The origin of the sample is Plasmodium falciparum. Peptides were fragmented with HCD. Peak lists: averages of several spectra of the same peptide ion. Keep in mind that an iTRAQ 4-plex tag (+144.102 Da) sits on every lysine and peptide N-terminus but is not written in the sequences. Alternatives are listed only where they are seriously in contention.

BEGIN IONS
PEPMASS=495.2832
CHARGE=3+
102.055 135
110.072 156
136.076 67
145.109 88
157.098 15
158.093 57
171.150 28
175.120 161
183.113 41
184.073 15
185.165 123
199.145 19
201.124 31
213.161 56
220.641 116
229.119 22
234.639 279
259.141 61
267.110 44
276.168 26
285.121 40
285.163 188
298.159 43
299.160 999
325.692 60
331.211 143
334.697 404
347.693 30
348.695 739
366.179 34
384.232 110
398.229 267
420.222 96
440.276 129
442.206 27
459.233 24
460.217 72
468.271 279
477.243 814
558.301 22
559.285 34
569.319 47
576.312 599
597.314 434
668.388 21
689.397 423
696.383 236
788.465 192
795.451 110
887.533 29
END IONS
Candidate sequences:
1. SVHEVVLVGGSTR: 0.99
Modified residues: only the fixed ones | Backbone bonds with an ion: 10 of 12 | Stretches of unproven order: S1-V2, G10-S11
Fragment assignments:
- b4++, 299.160
- y5, 477.243
- b5++, 348.695
- y6, 576.312
- b4, 597.314
- y7, 689.397
- b3, 468.271
- b3++, 234.639
- b6++, 398.229
- b5, 696.383
- y8, 788.465
- y1, 175.120
- Imm-H, 110.072
- b2, 331.211
- Imm-E, 102.055
- a3, 440.276
- int. VL-CO, 185.165
- b6, 795.451
- y4, 420.222
- cleaved tag, 145.109
- y5-NH3, 460.217
- y2-NH3, 259.141
- y1-NH3, 158.093
- int. VL, 213.161
- a4, 569.319
- int. HE, 267.110
- int. VHE, 366.179
- y6-NH3, 559.285
- int. EV-CO, 201.124
- y9, 887.533
- int. VV-CO, 171.150
- y2, 276.168
- y5-H2O, 459.233
- y6-H2O, 558.301
- int. EV, 229.119
- a5, 668.388
- int. VV, 199.145
- int. VG, 157.098